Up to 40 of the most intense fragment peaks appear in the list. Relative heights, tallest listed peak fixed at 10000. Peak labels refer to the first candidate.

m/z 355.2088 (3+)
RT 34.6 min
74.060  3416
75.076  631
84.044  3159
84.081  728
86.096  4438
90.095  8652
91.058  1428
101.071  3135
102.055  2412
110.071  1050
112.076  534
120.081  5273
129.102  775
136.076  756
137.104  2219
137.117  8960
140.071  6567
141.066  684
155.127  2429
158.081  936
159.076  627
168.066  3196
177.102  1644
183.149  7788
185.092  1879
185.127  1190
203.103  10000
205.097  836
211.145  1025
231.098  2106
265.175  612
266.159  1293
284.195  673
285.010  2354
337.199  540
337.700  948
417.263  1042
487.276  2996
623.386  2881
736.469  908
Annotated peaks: 155.127 is y1 +K[Label:13C(6)15N(2)], 487.276 is y4 +GFQ, 623.386 is y5 +K[Label:13C(6)15N(2)], 736.469 is y6 +I, 417.263 is y7^2 +P, 231.098 is b2 +TE, 137.117 is y1-H2O, 265.175 is y2-H2O, 266.159 is y2-NH3, 74.060 is a1, 203.103 is a2, 84.044 is imm(E-H2O), 86.096 is imm(L/I), 101.071 is imm(Q), 102.055 is imm(E), 120.081 is imm(F)
Candidates:
#1 TEPIK[Label:13C(6)15N(2)]GFQK[Label:13C(6)15N(2)] (very high, 99%)
PTMs: a heavy SILAC label on K5 and a heavy SILAC label on K9 | Precursor mass error: +0.1 ppm | Backbone bonds with an ion: 5 of 8 | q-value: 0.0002 | Species: Homo sapiens | Stretches of unproven order: T1-E2, G6-Q8

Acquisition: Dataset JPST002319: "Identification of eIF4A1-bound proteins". The sample analysed here came from Homo sapiens. Conditions of this sample: strain: HEK293; material: cells; extract: streptavidin pulldown; silac mix: light naive cells vs heavy SBP-tagged eIF4A1-expressing cells. For digestion, trypsin was used. MS instrument: Q Exactive.